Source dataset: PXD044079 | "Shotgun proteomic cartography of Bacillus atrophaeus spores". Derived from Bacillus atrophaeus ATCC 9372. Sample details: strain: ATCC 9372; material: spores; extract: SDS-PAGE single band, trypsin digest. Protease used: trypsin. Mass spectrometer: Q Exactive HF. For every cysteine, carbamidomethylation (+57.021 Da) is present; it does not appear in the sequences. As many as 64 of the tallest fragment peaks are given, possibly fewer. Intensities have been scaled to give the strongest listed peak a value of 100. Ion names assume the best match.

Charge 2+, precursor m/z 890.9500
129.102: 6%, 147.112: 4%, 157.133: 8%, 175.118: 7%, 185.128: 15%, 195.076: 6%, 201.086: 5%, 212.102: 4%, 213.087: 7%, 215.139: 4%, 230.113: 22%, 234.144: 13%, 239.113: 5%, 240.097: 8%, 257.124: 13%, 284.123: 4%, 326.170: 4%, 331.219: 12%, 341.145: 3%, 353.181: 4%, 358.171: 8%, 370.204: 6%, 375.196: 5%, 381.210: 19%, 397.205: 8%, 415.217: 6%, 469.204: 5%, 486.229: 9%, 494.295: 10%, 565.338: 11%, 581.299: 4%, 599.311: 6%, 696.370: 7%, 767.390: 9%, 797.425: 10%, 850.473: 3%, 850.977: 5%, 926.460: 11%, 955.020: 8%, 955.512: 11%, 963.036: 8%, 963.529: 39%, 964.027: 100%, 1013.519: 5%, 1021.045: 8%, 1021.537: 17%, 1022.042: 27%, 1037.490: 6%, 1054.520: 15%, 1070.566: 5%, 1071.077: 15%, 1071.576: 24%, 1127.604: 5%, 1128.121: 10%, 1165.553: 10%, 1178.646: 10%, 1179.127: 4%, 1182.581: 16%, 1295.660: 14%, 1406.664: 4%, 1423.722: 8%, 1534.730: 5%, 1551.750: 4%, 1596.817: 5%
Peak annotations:
m/z 147.112: y1 +K
m/z 234.144: y2 +S
m/z 381.210: y3 +F
m/z 494.295: y4 +L
m/z 565.338: y5 +A
m/z 696.370: y6 +M
m/z 797.425: y7 +T
m/z 926.460: y8 +E
m/z 1054.520: y9 +Q
m/z 1182.581: y10 +Q
m/z 1295.660: y11 +L
m/z 1423.722: y12 +Q
m/z 230.113: b2 +TQ
m/z 358.171: b3 +Q
m/z 486.229: b4 +Q
m/z 599.311: b5 +L
m/z 129.102: y1-H2O
m/z 1037.490: y9-NH3
m/z 1165.553: y10-NH3
m/z 767.390: y13-H2O(2+)
m/z 212.102: b2-H2O
m/z 213.087: b2-NH3
m/z 341.145: b3-NH3
m/z 469.204: b4-NH3
m/z 581.299: b5-H2O
m/z 370.204: int. QQL
Sequences that fit: {"TQQQLQQETMALFSK": "confident, 99%"}
PTMs: none; Error: +1.6 ppm; Intensity explained: 35%; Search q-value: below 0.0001; Protein's organism: Bacillus atrophaeus; Order not shown by the fragments: T1-Q2